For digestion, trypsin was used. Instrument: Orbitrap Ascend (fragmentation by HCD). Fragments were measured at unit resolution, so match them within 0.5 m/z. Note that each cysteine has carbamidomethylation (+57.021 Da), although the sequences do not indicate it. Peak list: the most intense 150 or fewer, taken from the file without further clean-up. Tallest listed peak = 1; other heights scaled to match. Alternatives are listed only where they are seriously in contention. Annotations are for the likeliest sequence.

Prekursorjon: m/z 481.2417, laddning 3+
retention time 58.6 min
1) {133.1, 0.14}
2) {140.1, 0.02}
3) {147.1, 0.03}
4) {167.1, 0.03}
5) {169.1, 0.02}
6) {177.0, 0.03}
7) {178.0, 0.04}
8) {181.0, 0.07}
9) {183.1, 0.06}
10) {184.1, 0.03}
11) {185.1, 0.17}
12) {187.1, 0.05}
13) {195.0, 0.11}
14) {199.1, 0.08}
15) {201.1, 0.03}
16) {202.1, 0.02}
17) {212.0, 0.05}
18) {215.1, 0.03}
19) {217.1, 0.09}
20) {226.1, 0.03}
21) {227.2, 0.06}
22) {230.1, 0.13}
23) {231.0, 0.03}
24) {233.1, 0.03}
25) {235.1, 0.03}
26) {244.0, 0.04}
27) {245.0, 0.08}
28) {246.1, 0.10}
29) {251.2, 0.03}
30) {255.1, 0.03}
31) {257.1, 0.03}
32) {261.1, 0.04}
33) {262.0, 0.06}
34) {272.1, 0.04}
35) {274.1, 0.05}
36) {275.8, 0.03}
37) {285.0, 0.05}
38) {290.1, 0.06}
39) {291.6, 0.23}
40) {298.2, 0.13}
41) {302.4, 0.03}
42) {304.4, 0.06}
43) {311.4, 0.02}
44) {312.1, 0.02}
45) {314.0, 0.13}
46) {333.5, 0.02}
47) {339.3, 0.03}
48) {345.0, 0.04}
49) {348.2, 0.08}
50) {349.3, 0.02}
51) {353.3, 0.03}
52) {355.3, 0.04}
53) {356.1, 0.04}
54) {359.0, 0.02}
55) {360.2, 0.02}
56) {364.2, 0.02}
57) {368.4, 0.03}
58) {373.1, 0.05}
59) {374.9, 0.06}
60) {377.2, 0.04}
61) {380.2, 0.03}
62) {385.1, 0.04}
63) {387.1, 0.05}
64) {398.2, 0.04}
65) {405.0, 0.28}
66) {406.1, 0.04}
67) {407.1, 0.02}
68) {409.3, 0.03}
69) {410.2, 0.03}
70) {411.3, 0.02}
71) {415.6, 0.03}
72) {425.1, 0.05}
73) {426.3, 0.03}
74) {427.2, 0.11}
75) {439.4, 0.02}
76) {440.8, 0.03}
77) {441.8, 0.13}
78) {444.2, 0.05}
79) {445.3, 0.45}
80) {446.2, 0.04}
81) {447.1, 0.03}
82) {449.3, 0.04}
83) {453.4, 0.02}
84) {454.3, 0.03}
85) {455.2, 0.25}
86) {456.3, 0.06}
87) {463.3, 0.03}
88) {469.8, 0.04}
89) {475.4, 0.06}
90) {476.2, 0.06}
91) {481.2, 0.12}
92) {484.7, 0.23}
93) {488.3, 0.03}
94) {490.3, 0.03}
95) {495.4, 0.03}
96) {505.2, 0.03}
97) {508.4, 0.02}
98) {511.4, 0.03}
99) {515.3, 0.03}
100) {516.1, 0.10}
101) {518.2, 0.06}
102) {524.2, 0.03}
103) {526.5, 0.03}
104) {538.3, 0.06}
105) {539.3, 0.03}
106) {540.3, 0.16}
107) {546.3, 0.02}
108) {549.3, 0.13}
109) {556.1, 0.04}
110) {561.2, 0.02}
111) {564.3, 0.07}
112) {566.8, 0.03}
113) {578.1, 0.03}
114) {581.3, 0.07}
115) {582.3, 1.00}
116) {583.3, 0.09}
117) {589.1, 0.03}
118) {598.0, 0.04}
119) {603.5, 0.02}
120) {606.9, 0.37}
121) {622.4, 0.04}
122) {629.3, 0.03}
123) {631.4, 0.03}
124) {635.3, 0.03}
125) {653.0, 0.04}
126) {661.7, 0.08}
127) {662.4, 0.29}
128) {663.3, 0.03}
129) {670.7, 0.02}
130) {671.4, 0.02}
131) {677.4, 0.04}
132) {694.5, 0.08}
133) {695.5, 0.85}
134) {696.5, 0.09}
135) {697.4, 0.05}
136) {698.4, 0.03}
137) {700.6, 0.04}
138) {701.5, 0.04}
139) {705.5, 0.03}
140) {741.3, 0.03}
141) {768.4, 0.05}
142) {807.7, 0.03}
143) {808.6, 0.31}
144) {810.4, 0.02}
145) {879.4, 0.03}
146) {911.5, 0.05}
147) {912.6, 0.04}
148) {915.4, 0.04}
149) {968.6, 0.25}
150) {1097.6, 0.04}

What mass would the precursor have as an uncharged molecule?
1440.703 Da, from (m/z − 1.00728) × 3.

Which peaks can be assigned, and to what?
185.1 -> y1, 230.1 -> b2, 291.6 -> y4++, 298.2 -> y2, 348.2 -> y5++, 405.0 -> y6++ or y9+++, 427.2 -> y3-H2O, 445.3 -> y3, 484.7 -> y7++, 540.3 -> y8-H2O++, 549.3 -> y8++, 582.3 -> y4, 583.3 -> y4 13C, 606.9 -> y9++, 695.5 -> y5, 696.5 -> y5 13C, 808.6 -> y6, 968.6 -> y7, 1097.6 -> y8

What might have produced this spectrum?
1) TQDECILHFLR(+10.01) [99%]

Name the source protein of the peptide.
SWI/SNF complex subunit SMARCC1 (SMARCC1, Q92922), residues 653 to 663; number of other genes with the same peptide: 1.

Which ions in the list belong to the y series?
y1, y2, y3, y4, y5, y6, y7, y8 and y9.